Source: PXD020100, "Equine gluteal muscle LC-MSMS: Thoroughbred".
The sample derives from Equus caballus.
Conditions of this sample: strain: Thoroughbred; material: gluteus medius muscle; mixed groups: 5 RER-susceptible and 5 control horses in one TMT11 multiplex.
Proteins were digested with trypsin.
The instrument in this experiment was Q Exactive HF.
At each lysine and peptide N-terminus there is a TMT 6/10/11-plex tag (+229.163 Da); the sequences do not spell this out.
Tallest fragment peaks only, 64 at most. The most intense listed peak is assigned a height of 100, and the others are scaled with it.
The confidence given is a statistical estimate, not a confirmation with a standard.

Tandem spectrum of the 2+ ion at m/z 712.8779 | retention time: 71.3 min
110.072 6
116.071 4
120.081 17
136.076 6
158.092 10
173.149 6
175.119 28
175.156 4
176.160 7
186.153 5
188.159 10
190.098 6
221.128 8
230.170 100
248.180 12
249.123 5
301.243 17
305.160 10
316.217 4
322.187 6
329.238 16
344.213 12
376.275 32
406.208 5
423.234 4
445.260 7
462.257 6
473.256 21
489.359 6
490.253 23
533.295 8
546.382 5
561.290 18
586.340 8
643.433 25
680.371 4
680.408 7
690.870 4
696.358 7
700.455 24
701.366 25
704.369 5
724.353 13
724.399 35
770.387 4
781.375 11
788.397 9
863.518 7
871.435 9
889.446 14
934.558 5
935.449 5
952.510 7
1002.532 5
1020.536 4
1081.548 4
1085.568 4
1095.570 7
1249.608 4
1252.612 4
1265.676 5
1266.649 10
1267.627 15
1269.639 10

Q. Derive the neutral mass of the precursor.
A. That works out to 1423.741 Da: (m/z − 1.00728) × 2.

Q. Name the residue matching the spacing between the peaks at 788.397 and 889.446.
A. With a residue mass of 101.048, threonine (T) matches the gap of 101.049.

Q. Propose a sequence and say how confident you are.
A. NEIDSTLTFR
Match probability: 0.99

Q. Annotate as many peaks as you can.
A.
230.170,whole tag
724.399,y6
175.119,y1
701.366,b4
473.256,b2
120.081,imm F
889.446,b6
344.213,b1
158.092,y1-NH3
305.160,y2-NH3
871.435,b6-H2O
788.397,b5
586.340,b3
445.260,a2
952.510,y8
322.187,y2
406.208,y3-NH3
704.369,parent-NH3^2
1002.532,b7
770.387,b5-H2O
1081.548,y9
423.234,y3
1085.568,b8-H2O
316.217,a1